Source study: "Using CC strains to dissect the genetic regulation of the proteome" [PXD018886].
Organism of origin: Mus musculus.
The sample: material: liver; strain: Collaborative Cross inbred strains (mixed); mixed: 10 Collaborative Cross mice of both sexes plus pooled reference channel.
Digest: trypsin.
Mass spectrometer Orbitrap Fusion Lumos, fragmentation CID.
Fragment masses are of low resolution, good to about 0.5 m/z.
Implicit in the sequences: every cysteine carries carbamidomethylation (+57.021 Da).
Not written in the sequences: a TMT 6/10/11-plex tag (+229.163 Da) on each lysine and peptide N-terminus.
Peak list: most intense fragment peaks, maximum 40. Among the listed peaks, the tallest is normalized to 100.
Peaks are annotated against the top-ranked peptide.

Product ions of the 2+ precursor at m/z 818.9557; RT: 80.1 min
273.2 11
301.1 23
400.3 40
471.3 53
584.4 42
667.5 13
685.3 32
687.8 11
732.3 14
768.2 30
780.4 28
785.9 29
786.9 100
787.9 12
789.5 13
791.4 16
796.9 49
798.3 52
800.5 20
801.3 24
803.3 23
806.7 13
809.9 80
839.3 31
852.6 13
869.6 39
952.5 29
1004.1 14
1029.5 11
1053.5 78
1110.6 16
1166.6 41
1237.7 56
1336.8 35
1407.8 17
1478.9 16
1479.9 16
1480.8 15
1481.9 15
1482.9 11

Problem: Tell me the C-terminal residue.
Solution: Arginine, i.e. R.

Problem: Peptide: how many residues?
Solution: Residue count: 13.

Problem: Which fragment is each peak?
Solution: a1 at 273.2; b1 at 301.1; b2 at 400.3; b3 at 471.3; b4 at 584.4; b5-H2O at 667.5; b5 at 685.3; y6 at 768.2; b6-H2O at 780.4; prec-H2O++ at 809.9; y7 at 839.3; b7 at 869.6; y8 at 952.5; b8 at 1029.5; y9 at 1053.5; y10 at 1166.6; y11 at 1237.7; y12 at 1336.8

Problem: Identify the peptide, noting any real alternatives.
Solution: AVALTLACFGTQR
Confidence: 99%
Could also be: none

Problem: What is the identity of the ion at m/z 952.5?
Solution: m/z: 952.5 | Ion: y8 | Description: the last 8 residues (LACFGTQR), charge 1+